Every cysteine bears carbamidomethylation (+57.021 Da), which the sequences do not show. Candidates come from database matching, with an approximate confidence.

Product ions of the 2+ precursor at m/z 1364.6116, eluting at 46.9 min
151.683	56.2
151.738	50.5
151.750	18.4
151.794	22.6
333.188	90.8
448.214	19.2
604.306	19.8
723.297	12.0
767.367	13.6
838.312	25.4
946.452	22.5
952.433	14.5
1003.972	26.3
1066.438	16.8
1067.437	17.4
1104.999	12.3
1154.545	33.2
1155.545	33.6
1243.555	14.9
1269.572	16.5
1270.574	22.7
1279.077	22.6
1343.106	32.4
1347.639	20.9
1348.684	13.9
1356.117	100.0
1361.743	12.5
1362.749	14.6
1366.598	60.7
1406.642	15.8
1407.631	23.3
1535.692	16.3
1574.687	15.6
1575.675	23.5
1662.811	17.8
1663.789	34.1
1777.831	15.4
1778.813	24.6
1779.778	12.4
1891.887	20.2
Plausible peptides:
  TAAGGYSDDIN(+0.98)KQHDTTNAYGVDTGR [0.65]
  TAAGGYSDDINKQ(+0.98)HDTTNAYGVDTGR [0.20]
  something else [0.15]
The doubt is over which residue is modified.
Neutral mass: 2727.209 Da
Marked peaks under the best match:
333.188	y3
448.214	y4
604.306	y6
723.297	b8
767.367	y7
838.312	b9
952.433	y9
1066.438	b11
1067.437	b11 isotope
1154.545	y11
1155.545	y11 isotope
1269.572	y12
1270.574	y12 isotope
1356.117	p-NH3++
1406.642	y13
1574.687	b15
1662.811	y15
1777.831	y16

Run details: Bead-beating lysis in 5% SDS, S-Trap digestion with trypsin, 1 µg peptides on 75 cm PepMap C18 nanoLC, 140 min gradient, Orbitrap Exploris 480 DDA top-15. Sample details: material: tempeh; extract: SDS lysate, S-Trap tryptic peptides. The digestion used trypsin. Fragmentation by HCD; spectra measured on Orbitrap Exploris 480.